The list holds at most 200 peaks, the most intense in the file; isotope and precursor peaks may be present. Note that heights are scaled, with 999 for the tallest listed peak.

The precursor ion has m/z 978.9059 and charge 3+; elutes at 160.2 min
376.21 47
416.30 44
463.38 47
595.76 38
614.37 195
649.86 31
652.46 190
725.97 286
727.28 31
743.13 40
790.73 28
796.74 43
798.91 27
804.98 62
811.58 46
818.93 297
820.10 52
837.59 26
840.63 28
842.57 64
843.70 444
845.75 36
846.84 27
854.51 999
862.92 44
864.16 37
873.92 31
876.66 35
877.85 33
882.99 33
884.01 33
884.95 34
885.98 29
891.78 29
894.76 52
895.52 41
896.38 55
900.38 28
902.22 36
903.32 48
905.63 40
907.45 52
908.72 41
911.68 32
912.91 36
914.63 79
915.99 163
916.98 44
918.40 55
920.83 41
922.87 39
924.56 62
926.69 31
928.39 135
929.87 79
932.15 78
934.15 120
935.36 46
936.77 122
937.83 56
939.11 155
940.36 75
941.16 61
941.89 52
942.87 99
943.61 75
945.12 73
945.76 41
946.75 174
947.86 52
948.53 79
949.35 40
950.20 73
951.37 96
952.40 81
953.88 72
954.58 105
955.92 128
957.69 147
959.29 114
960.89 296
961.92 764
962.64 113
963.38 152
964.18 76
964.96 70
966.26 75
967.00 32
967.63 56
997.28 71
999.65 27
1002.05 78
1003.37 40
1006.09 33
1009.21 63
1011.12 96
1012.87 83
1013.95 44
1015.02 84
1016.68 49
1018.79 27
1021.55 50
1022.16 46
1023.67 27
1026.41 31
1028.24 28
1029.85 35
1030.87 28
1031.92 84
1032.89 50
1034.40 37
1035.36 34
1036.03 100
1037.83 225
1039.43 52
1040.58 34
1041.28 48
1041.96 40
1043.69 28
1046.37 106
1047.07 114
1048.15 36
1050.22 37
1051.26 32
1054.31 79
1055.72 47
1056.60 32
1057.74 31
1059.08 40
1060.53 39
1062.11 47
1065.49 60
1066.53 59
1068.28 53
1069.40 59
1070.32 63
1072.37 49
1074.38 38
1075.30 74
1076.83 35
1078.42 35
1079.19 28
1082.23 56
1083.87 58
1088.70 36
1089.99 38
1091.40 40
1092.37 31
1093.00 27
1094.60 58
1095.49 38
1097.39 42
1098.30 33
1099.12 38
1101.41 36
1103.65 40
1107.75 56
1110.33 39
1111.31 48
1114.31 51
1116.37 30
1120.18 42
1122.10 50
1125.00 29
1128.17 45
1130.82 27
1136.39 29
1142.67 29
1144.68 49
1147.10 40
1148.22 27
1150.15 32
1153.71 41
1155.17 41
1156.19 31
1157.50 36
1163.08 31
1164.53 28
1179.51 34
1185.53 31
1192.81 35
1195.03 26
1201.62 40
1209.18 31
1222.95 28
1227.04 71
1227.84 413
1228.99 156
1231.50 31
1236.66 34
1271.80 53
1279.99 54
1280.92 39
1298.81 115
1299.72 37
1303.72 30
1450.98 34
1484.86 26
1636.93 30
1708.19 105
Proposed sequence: (+229.16)-K(+229.16)EDLVFIFWAPESAPLK(+42.01)SK(+229.16) (99%)
Mods: a TMT 6/10/11-plex tag on the N-terminus, a TMT 6/10/11-plex tag on K1, acetylation on K17 and a TMT 6/10/11-plex tag on K19
Theoretical neutral mass: 2933.6875 Da
Mass error: +2.8 ppm
Matched intensity: 26%
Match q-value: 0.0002
Observed mass: 2933.696 Da
Residues the ladder does not order: K1-V5, F6-I7, E12-S13, P15-K17, S18-K19
Interpreted peaks: b10 2+ 854.51, y5 843.70, y9 1227.84, b8 2+ 725.97, b14-H2O 2+ 1037.83, y9 2+ 614.37, b7 2+ 652.46, y14 2+ 946.75, y9 13C 1228.99, y10 1298.81, b14 2+ 1047.07, b10 1708.19, b13 2+ 1011.12, y6 914.63, y2 463.38, y10 13C 1299.72, b8 1450.98, y8 1130.82, y11 1484.86

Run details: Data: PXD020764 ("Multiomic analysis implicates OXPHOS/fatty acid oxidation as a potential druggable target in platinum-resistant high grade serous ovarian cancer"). Taxon: Homo sapiens. Conditions of this sample: material: cells; health: high grade serous ovarian cancer; extract: acetyl-lysine peptide enrichment (acetylome); multiplexed conditions: cell line pairs (platinum-sensitive and resistant), carboplatin 8 h, 24 h or vehicle, plus bridge channel. Digestion: trypsin. Fragmentation: CID; instrument: Orbitrap Fusion. Low-resolution MS/MS; allow 0.5 m/z on fragment masses.